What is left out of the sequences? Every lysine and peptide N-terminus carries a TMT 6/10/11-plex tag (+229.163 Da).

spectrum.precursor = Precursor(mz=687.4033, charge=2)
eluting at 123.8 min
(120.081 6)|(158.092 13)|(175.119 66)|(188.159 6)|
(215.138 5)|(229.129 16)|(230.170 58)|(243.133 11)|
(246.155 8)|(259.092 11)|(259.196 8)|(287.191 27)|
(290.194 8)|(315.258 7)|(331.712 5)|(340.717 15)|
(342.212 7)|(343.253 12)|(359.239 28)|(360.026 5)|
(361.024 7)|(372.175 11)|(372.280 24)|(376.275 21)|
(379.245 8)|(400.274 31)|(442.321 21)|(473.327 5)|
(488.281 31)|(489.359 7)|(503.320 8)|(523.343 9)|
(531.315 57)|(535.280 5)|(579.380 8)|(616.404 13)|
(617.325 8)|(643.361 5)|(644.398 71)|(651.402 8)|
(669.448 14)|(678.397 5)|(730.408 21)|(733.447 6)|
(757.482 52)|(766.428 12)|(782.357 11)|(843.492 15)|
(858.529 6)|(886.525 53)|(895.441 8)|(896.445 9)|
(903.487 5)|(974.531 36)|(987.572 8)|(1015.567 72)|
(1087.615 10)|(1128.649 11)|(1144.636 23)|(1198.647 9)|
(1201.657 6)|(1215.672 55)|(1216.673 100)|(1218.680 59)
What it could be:
- GIMILEELAR: confident
Mods: only the fixed ones
Mass error: -2.2 ppm
Bond coverage: 9 of 9
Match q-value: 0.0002
Protein: Mitochondrial fission 1 protein (Fis1, B7YZT2)
Position in protein: 55-64
Organism: Drosophila melanogaster
Precursor neutral mass: 1372.792 Da
Order not fixed by the main ion series: none
Matched peaks: y1-NH3+ 158.09 | y1+ 175.12 | LE-CO internal 215.14 | y2-NH3+ 229.13 | intact tag 230.17 | LE internal 243.13 | y2+ 246.16 | EE internal 259.09 | a1+ 259.20 | b1+ 287.19 | y3-NH3+ 342.21 | y3+ 359.24 | LEE internal 372.18 | a2+ 372.28 | b2+ 400.27 | y4+ 488.28 | a3+ 503.32 | b3+ 531.32 | a4+ 616.40 | y5+ 617.33 | b4+ 644.40 | precursor-H2O++ 678.40 | y6+ 730.41 | b5+ 757.48 | y7+ 843.49 | a6+ 858.53 | b6+ 886.53 | y8+ 974.53 | a7+ 987.57 | b7+ 1015.57 | y9+ 1087.62 | b8+ 1128.65

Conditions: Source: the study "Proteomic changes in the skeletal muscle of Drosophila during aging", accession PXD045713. The analysed material came from Drosophila melanogaster. Sample details: run type: fraction series; strain: w1118; material: thorax (skeletal muscle), male; mixed conditions: age 1 week and 8 weeks; fraction: 2. Peptides were generated by digestion with trypsin. Spectra were acquired by HCD fragmentation; the instrument was Orbitrap Fusion.